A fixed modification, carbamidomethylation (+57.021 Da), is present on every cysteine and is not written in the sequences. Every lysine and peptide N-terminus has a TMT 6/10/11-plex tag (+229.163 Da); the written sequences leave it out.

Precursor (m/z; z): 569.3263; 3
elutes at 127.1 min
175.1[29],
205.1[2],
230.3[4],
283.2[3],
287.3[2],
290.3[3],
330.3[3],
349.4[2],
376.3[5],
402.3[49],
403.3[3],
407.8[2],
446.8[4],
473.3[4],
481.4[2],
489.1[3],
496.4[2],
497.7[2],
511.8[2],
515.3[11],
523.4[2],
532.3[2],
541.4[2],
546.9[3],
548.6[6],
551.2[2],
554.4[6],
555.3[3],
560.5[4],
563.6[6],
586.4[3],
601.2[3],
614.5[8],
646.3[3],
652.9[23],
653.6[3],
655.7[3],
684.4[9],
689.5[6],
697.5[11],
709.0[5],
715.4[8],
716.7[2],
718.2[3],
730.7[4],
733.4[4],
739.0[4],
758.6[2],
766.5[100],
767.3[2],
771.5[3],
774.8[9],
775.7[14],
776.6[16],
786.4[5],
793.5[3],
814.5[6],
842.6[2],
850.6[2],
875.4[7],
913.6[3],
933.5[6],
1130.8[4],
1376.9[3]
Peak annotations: no assignments
Proposed sequence: no confident match
Measured neutral mass: 1704.957 Da

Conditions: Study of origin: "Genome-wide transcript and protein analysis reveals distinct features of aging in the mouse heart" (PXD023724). Sample from Mus musculus. Enzyme: trypsin. Precursors were fragmented using CID; instrument: Orbitrap Fusion. Fragment m/z values are accurate only to about 0.5.